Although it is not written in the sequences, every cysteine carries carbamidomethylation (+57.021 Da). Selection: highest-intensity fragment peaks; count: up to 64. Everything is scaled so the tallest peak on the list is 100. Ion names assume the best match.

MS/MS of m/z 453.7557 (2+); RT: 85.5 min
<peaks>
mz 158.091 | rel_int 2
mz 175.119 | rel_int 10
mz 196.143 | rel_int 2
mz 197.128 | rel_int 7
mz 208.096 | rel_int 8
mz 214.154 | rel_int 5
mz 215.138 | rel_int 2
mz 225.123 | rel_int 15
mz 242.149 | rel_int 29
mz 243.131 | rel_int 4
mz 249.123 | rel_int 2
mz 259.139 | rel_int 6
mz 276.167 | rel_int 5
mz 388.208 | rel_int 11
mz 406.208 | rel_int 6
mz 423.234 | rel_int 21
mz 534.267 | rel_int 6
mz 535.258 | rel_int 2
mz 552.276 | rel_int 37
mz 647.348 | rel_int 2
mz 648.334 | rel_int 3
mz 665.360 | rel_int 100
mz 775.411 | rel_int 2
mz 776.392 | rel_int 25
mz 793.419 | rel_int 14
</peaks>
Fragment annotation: y5 at 665.360 | y4 at 552.276 | b2 at 242.149 | y6-NH3 at 776.392 | y3 at 423.234 | b2-NH3 at 225.123 | y6 at 793.419 | y6-H2O++ at 388.208 | y1 at 175.119 | y2-NH3 at 259.139 | y4-H2O at 534.267 | y3-NH3 at 406.208 | y2 at 276.167 | a2 at 214.154 | y5-NH3 at 648.334 | y1-NH3 at 158.091 | FT internal at 249.123 | y5-H2O at 647.348 | y6-H2O at 775.411
Ranking:
- LQIEFTR (prob. 0.99)
Mods: none
Formula: C41H67N11O12
Monoisotopic mass: 905.4971 Da
Precursor mass error: -0.2 ppm
Protein match: Outer membrane protein beta-barrel domain-containing protein (Bd3226, Q6MID6)
Residues: 171-177
Species: Bdellovibrio bacteriovorus
Neutral mass: 905.497 Da

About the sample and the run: The sample: organism: Bdellovibrio bacteriovorus; material: cells; extract: whole cell extract; method: Q Exactive, HCD, 120 min gradient. The digestion used trypsin. Fragmentation used: HCD.